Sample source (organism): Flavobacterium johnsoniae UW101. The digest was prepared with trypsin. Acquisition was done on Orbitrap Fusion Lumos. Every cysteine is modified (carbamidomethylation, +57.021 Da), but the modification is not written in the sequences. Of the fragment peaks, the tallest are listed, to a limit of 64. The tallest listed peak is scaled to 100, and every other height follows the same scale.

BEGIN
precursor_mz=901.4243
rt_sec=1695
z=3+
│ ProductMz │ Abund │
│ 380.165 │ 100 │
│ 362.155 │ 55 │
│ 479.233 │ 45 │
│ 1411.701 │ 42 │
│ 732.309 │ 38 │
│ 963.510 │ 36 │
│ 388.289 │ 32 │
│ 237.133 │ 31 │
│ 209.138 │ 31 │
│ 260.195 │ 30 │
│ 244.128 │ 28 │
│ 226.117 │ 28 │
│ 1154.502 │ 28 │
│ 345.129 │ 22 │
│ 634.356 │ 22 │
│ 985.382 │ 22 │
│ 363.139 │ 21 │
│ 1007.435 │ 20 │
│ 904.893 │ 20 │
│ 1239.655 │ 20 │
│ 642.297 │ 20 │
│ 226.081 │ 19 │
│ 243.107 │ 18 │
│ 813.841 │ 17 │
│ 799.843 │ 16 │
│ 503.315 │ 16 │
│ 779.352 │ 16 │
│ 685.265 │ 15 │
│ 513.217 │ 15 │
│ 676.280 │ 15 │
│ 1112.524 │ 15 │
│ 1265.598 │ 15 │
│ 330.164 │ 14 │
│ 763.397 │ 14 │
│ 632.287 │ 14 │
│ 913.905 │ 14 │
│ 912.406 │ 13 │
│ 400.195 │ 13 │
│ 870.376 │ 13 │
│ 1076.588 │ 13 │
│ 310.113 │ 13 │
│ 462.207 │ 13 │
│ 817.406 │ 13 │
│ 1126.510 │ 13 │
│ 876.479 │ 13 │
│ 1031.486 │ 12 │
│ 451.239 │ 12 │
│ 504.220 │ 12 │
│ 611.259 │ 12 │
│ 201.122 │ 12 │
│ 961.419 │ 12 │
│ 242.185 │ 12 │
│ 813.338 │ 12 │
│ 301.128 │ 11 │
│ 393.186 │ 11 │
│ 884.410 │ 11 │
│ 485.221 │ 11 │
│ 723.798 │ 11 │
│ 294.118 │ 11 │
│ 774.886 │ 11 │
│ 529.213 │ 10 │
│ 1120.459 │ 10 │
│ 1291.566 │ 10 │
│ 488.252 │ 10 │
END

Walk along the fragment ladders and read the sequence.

Neutral mass 2701.251 Da (precursor m/z 901.4243, 3+).

Series: y; read from: C-terminus; start: water plus a proton (19.018):
y2 260.195: +241.177 = maybe K + L/I; order not shown
y3 388.289: +128.094 = K
y4 503.315: +115.026 = D
y5 634.356: +131.041 = M
y6 763.397: +129.041 = E
y7 876.479: +113.082 = L/I
y8 963.510: +87.031 = S
y9 1076.588: +113.078 = L/I
y10 1239.655: +163.067 = Y
y12 1411.701: +172.046 = maybe D + G; order not shown
From the final y ion to the whole peptide (MH+): 1290.56 = a gap of unknown composition

Take a proton (1.007) as the start and read the b series from the N-terminus:
b2 243.107: +242.100 = maybe N + Q; order not shown
b3 380.165: +137.058 = H
b4 479.233: +99.068 = V
b5 642.297: +163.064 = Y
b6 779.352: +137.055 = H
b? 1007.435: +228.083 = maybe M + P, or N + N; order not shown
b? 1154.502: +147.067 = F
b? 1291.566: +137.064 = H

Together the steps give [242.100 Da]HVYH[228.083 Da]FH[172.046 Da]YLSLEMDK[241.177 Da], with each open stretch written as its mass. L = Leu or Ile.

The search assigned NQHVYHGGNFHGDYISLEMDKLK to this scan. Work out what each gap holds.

- NQ: calculated 242.102, observed 242.100
- GGN: calculated 228.086, observed 228.083
- GD: calculated 172.048, observed 172.046
- LK: calculated 241.179, observed 241.177
The peptide's calculated mass is 2701.271 Da.

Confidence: 0.99
Assigned peaks: 380.165 [b3]; 362.155 [b3-H2O]; 479.233 [b4]; 1411.701 [y12]; 732.309 [b13++]; 963.510 [y8]; 388.289 [y3]; 237.133 [int HV]; 209.138 [int HV-CO]; 260.195 [y2]; 244.128 [int DK]; 1154.502 [b10]; 634.356 [y5]; 363.139 [b3-NH3]; 1007.435 [b9]; 904.893 [b16-H2O++]; 1239.655 [y10]; 642.297 [b5]; 226.081 [b2-NH3]; 243.107 [b2]; 813.841 [b14++]; 503.315 [y4]; 779.352 [b6]; 1112.524 [y19++]; 330.164 [int SLE]; 763.397 [y6]; 913.905 [b16++]; 400.195 [int HVY]; 870.376 [b15++]; 1076.588 [y9]; 310.113 [int HGD]; 462.207 [b4-NH3]; 1126.510 [a10]; 876.479 [y7]; 451.239 [a4]; 504.220 [b9++]; 201.122 [int IS]; 242.185 [y2-H2O]; 301.128 [int YH]; 723.798 [b13-NH3++]; 774.886 [y13++]; 1291.566 [b11]; 488.252 [int MDKL]